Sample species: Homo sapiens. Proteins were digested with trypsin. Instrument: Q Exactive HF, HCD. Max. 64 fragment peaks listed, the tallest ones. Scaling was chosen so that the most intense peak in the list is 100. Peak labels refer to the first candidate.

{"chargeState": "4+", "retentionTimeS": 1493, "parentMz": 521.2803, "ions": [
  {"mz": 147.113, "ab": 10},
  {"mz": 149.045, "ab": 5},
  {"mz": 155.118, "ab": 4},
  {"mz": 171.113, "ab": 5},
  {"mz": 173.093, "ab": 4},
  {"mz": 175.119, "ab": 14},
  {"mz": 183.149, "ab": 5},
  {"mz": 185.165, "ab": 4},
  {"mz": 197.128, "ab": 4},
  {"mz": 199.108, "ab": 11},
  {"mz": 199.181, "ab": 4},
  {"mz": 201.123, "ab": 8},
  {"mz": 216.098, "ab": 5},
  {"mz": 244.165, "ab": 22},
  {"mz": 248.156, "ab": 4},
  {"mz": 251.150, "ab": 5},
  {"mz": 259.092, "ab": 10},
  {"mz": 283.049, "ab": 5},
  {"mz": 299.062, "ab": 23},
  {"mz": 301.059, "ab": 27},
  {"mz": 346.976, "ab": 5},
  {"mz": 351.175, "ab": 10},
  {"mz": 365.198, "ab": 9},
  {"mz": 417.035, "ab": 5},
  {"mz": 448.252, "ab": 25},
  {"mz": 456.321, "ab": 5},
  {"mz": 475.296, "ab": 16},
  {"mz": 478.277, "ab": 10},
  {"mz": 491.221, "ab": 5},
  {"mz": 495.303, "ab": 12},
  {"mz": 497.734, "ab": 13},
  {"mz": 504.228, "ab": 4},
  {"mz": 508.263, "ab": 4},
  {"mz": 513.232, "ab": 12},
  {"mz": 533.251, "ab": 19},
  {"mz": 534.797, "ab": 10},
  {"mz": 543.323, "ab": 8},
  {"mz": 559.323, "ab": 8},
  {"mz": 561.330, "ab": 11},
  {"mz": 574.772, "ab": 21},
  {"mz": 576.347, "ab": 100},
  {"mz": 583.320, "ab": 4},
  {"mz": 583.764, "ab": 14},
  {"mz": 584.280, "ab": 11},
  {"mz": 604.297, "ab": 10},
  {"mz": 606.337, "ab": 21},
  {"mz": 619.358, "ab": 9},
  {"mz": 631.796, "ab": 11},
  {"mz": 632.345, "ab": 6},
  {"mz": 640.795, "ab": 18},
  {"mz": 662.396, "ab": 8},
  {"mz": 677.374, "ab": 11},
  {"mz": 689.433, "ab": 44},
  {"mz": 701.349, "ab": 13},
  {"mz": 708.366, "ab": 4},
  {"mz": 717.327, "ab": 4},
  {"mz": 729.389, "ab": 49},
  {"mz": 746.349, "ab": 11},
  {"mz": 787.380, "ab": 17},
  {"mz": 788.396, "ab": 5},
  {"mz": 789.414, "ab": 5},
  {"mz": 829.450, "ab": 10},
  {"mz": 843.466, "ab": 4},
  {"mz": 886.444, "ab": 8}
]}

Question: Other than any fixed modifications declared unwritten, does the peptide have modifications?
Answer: No, none to report.

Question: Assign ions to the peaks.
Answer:
* 147.113 = y1
* 475.296 = y4
* 576.347 = y5
* 689.433 = y6
* 508.263 = b4
* 497.734 = b8^2+
* 533.251 = b9^2+
* 640.795 = b11^2+
* 559.323 = y5-NH3
* 574.772 = b10-H2O^2+
* 631.796 = b11-H2O^2+

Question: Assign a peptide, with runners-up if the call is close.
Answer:
* NKQHEVEEATNILTATRK (99%)

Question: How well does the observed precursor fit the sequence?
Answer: The calculated m/z comes out at 521.2789, for an error of +2.7 ppm.

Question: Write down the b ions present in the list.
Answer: b4, b8, b9 and b11.

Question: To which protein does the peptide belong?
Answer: Arf-GAP with coiled-coil, ANK repeat and PH domain-containing protein 2 (ACAP2, Q15057), residues 147 to 164.

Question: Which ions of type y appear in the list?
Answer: y1, y4, y5 and y6.